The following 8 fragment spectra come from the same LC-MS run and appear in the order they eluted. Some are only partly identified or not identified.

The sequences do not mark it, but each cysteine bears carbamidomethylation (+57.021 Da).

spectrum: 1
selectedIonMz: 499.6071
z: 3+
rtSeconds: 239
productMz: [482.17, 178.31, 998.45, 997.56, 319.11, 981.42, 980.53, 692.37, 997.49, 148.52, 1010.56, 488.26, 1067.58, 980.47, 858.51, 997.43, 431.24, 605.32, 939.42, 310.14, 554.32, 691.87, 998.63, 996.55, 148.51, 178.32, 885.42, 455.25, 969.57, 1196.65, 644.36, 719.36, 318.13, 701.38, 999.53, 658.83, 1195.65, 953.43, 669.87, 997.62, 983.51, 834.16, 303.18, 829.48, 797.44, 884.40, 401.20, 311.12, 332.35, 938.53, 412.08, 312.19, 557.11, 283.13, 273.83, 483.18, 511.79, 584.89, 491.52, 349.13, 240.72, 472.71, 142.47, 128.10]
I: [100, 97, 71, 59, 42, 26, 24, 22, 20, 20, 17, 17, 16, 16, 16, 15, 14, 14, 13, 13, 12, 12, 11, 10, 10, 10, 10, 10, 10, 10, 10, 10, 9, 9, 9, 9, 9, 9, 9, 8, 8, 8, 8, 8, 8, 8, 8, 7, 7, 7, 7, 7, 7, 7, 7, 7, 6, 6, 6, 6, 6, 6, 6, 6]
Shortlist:
#1 REQGRGKDQPGRL 0.99
Formula: C60H105N25O20
Calculated mass: 1495.7968 Da
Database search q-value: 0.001
From protein: Formimidoyltransferase-cyclodeaminase (FTCD, O95954)
Protein's organism: Homo sapiens
Precursor neutral mass: 1495.799 Da
Residues whose order the peaks leave open: R1-E2, Q9-G11
What each peak is: [(303.18, "c2"), (431.24, "c3"), (488.26, "c4"), (554.32, "z5"), (605.32, "b11^2"), (644.36, "c5"), (691.87, "c12^2"), (701.38, "c6"), (797.44, "z7"), (829.48, "c7"), (1010.56, "z9"), (1067.58, "z10"), (1195.65, "z11"), (1196.65, "z11+1")]

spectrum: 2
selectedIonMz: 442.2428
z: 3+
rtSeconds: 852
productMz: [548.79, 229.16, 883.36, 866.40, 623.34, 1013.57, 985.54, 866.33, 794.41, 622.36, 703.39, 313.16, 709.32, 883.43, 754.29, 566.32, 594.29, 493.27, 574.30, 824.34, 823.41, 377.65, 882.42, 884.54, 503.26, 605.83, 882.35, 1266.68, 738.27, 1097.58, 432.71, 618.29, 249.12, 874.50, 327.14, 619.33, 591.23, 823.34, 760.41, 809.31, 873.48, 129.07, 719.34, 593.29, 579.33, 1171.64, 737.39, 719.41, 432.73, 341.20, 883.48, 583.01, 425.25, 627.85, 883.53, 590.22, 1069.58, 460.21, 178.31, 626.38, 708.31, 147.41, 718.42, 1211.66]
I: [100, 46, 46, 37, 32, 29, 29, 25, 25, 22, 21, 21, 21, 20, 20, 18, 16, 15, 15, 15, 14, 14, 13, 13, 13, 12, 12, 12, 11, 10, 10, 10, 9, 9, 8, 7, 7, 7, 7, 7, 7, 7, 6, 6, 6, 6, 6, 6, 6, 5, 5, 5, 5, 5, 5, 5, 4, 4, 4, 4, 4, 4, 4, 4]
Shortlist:
#1 HSARPGAPPPQPL 0.99
Formula: C59H93N19O16
Calculated mass: 1323.7048 Da
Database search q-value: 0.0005
From protein: Basement membrane-specific heparan sulfate proteoglycan core protein (HSPG2, P98160)
Protein's organism: Homo sapiens
Precursor neutral mass: 1323.707 Da
Residues whose order the peaks leave open: S2-A3, A7-P10
What each peak is: [(229.16, "y2"), (313.16, "c3"), (341.20, "z3"), (493.27, "c10^2"), (548.79, "b11^2"), (566.32, "c5"), (605.83, "c12^2"), (623.34, "c6"), (703.39, "z7"), (719.41, "y7"), (760.41, "z8"), (873.48, "y9"), (985.54, "c10"), (1013.57, "z10"), (1171.64, "z12")]

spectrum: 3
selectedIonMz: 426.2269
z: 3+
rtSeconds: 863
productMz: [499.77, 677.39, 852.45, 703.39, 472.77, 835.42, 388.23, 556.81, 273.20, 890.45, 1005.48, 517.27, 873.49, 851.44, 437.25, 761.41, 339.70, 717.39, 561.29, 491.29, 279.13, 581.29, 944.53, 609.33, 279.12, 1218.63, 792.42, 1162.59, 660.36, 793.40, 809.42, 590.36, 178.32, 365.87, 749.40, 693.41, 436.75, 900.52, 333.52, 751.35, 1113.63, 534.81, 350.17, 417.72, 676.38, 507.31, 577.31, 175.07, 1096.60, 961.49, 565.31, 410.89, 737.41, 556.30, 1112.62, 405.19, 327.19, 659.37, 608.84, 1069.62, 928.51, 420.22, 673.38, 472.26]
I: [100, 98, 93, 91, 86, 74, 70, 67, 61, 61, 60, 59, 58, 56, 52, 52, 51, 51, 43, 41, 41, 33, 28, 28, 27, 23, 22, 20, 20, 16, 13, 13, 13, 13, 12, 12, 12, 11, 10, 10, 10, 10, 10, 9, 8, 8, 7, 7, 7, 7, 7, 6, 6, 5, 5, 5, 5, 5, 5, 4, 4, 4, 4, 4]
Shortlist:
#1 VRDETVRAAPY 0.99
Formula: C55H89N17O18
Calculated mass: 1275.6571 Da
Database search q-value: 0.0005
From protein: Phosphatidylcholine-sterol acyltransferase (LCAT, P04180)
Protein's organism: Homo sapiens
Precursor neutral mass: 1275.659 Da
Residues whose order the peaks leave open: none
What each peak is: [(273.20, "c2"), (279.13, "y2"), (350.17, "y3"), (388.23, "c3"), (405.19, "z4"), (420.22, "p-18^3"), (437.25, "c7^2"), (472.77, "c8^2"), (499.77, "b9^2"), (517.27, "c4"), (556.81, "c10^2"), (561.29, "z5"), (577.31, "y5"), (581.29, "z10^2"), (660.36, "z6"), (676.38, "y6"), (717.39, "c6"), (761.41, "z7"), (873.49, "c7"), (890.45, "z8"), (944.53, "c8"), (1005.48, "z9"), (1112.62, "c10"), (1162.59, "z10+1")]

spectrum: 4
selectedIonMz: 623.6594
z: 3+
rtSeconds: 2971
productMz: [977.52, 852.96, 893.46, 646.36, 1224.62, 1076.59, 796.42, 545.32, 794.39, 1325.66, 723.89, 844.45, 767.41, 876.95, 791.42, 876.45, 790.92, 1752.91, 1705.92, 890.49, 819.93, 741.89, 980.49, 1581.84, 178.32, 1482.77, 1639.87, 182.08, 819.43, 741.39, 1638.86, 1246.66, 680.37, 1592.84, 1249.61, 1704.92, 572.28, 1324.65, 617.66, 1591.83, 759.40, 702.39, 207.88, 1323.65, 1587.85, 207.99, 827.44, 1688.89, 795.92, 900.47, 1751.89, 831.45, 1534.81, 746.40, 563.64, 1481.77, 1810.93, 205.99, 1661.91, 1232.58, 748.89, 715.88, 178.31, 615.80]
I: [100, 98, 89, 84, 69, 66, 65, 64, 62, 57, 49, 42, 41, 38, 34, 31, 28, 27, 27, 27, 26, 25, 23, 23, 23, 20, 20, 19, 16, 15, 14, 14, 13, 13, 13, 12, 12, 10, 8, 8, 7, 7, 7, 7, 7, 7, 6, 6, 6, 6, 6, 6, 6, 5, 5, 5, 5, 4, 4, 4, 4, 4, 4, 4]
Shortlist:
#1 TNGVRTFPSVRQSSGLY 0.99
Formula: C81H129N25O26
Calculated mass: 1867.9541 Da
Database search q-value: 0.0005
Precursor neutral mass: 1867.956 Da
Residues whose order the peaks leave open: F7-P8, R11-S13
What each peak is: [(182.08, "y1"), (545.32, "c5"), (617.66, "p-18^3"), (646.36, "c6"), (715.88, "b13^2"), (741.39, "z13^2"), (741.89, "z13^2 13C"), (759.40, "b14^2"), (790.92, "z14^2"), (791.42, "z14^2 13C"), (794.39, "z7"), (796.42, "c15^2"), (819.43, "z15^2"), (819.93, "z15^2 13C"), (827.44, "y15^2"), (844.45, "b16^2"), (852.96, "c16^2"), (876.45, "z16^2"), (876.95, "z16^2 13C"), (890.49, "c8"), (893.46, "z8"), (977.52, "c9"), (980.49, "z9"), (1076.59, "c10"), (1224.62, "z11"), (1324.65, "y12-17"), (1325.66, "z12"), (1481.77, "z13"), (1482.77, "z13+1"), (1534.81, "c14"), (1581.84, "z14+1"), (1591.83, "c15"), (1592.84, "c15 13C"), (1638.86, "z15+1"), (1639.87, "z15+1 13C"), (1704.92, "c16"), (1751.89, "z16"), (1752.91, "z16+1")]

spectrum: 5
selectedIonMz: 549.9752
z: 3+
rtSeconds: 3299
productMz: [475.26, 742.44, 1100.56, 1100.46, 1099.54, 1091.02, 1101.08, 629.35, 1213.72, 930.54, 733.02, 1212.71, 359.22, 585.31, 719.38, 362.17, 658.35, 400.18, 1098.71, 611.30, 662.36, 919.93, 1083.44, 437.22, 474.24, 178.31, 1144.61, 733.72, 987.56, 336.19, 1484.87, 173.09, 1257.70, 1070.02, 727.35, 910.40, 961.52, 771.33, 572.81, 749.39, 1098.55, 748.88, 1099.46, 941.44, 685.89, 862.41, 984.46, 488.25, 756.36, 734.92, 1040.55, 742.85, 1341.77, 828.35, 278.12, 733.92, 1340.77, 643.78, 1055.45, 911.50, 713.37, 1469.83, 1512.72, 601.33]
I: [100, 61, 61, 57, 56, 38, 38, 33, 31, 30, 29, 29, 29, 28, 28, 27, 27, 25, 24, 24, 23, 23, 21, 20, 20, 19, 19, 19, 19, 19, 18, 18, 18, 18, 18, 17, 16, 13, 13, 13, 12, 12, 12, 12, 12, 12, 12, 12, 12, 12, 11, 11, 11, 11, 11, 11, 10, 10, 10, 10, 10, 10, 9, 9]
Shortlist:
#1 YQQKPGKAPELLIY 0.99
Formula: C78H122N18O21
Calculated mass: 1646.9032 Da
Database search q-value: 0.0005
From protein: Immunoglobulin kappa variable 1D-8 (IGKV1D-8, A0A087WSZ0)
Protein's organism: Homo sapiens
Precursor neutral mass: 1646.904 Da
Residues whose order the peaks leave open: K4-P5, K7-E10
What each peak is: [(437.22, "c3"), (572.81, "c10^2"), (629.35, "c11^2"), (662.36, "c5"), (685.89, "c12^2"), (719.38, "c6"), (733.92, "b13^2"), (734.92, "z13^2"), (742.44, "c13^2"), (930.54, "z8"), (987.56, "z9"), (1144.61, "c10"), (1212.71, "z11"), (1213.72, "z11+1"), (1257.70, "c11"), (1340.77, "z12"), (1341.77, "z12+1"), (1469.83, "z13+1")]

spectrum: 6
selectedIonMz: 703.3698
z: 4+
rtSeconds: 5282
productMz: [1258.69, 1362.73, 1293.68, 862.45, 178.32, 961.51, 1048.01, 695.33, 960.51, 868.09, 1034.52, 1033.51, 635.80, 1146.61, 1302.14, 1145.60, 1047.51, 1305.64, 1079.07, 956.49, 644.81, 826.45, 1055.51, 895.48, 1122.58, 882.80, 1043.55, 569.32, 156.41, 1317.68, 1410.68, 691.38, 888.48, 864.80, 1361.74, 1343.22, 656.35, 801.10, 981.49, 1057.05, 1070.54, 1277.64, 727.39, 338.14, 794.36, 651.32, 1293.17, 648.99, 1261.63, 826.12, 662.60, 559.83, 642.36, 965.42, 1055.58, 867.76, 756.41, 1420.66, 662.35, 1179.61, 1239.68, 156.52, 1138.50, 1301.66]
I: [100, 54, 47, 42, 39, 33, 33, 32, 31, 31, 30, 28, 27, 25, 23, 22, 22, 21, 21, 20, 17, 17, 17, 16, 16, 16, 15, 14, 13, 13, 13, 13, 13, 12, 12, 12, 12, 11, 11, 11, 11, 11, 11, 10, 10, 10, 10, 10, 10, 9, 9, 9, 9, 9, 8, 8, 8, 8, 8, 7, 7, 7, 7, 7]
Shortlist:
#1 [Gln->pyro-Glu]-QVRANSAGATRAVEVLPKAGALNSNDAF 0.60
Precursor neutral mass: 2809.450 Da
What each peak is: [(569.32, "c5"), (656.35, "c6"), (727.39, "c7"), (826.12, "c25^3"), (826.45, "c25^3 13C"), (956.49, "c10"), (1301.66, "z13"), (1317.68, "y13")]

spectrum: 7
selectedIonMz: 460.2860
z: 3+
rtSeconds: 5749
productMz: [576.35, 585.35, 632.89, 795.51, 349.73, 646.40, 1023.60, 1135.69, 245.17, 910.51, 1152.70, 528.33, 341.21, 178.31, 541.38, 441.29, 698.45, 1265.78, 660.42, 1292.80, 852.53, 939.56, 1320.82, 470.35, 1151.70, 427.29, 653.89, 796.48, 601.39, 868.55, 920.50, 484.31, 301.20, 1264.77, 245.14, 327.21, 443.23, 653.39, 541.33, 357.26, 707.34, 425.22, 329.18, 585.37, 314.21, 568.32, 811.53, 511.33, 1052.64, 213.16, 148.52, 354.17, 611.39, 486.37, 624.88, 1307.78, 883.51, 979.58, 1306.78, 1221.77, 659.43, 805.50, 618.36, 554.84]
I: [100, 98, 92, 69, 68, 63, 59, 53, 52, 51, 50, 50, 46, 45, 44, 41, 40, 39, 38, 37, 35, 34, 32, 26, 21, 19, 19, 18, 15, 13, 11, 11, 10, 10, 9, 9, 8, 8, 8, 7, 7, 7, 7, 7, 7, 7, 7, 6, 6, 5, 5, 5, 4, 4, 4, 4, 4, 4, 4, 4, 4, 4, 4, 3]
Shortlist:
#1 ARVPSGLPDLKLL 0.99
Formula: C63H111N17O17
Calculated mass: 1377.8344 Da
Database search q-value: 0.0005
From protein: Biglycan (BGN, P21810)
Protein's organism: Homo sapiens
Precursor neutral mass: 1377.836 Da
Residues whose order the peaks leave open: K11-L12
What each peak is: [(245.17, "c2"), (301.20, "y5^2"), (341.21, "b7^2"), (349.73, "y6^2"), (357.26, "z3"), (441.29, "c4"), (470.35, "z4"), (486.37, "y4"), (528.33, "c5"), (568.32, "b6"), (585.35, "c6"), (585.37, "z5"), (601.39, "y5"), (632.89, "c12^2"), (646.40, "z12^2"), (698.45, "y6"), (795.51, "z7"), (811.53, "y7"), (852.53, "z8"), (868.55, "y8"), (910.51, "c9"), (939.56, "z9"), (1023.60, "c10"), (1052.64, "y10"), (1135.69, "z11"), (1151.70, "y11"), (1264.77, "c12"), (1292.80, "z12+1")]

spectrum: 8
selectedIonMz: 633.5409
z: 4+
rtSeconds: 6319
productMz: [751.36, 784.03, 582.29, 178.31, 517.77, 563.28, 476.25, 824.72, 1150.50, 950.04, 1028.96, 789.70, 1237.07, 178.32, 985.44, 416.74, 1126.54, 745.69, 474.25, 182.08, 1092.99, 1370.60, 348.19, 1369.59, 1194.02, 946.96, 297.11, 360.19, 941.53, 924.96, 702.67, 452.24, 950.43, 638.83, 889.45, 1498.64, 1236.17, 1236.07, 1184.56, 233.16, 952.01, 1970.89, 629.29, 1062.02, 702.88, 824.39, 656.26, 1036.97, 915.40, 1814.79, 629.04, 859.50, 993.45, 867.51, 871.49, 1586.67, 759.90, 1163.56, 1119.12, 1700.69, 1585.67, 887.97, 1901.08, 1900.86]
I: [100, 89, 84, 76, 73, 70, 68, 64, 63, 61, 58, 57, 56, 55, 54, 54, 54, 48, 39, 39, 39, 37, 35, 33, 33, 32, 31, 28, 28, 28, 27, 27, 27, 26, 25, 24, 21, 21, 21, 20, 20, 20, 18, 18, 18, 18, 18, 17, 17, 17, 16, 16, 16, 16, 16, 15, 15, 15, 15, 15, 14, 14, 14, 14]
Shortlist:
#1 KSDQSRLDSELKNMQDMVEDY 0.99
Formula: C103H167N29O41S2
Calculated mass: 2530.1316 Da
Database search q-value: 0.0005
From protein: Keratin, type II cytoskeletal 1 (KRT1, P04264)
Protein's organism: Homo sapiens
Precursor neutral mass: 2530.134 Da
Residues whose order the peaks leave open: M14-Q15, M17-V18
What each peak is: [(182.08, "y1"), (233.16, "c2"), (297.11, "y2"), (348.19, "c3"), (360.19, "c6^2"), (416.74, "c7^2"), (474.25, "c8^2"), (476.25, "c4"), (517.77, "c9^2"), (563.28, "c5"), (582.29, "c10^2"), (629.04, "p-18^4"), (629.29, "p-17^4"), (638.83, "c11^2"), (656.26, "y5"), (702.67, "b18^3"), (702.88, "c12^2"), (745.69, "b19^3"), (751.36, "c19^3"), (759.90, "c13^2"), (784.03, "b20^3"), (789.70, "c20^3"), (889.45, "c15^2"), (915.40, "y15^2"), (946.96, "c16^2"), (985.44, "z16^2"), (993.45, "y16^2"), (1028.96, "z17^2"), (1036.97, "y17^2"), (1062.02, "c18^2"), (1092.99, "z18^2"), (1126.54, "c19^2"), (1150.50, "z19^2"), (1163.56, "c10"), (1194.02, "z20^2"), (1369.59, "z11"), (1370.60, "z11+1"), (1498.64, "z12"), (1585.67, "z13"), (1586.67, "z13+1"), (1700.69, "z14"), (1814.79, "z15+1"), (1970.89, "z16+1")]

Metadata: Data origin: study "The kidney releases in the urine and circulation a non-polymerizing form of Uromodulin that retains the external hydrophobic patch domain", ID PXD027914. Organism(s): Homo sapiens. The sample: method: Orbitrap Fusion Lumos, chymotrypsin digest, EThcD. Cleavage enzyme: chymotrypsin. Fragmented using EThcD.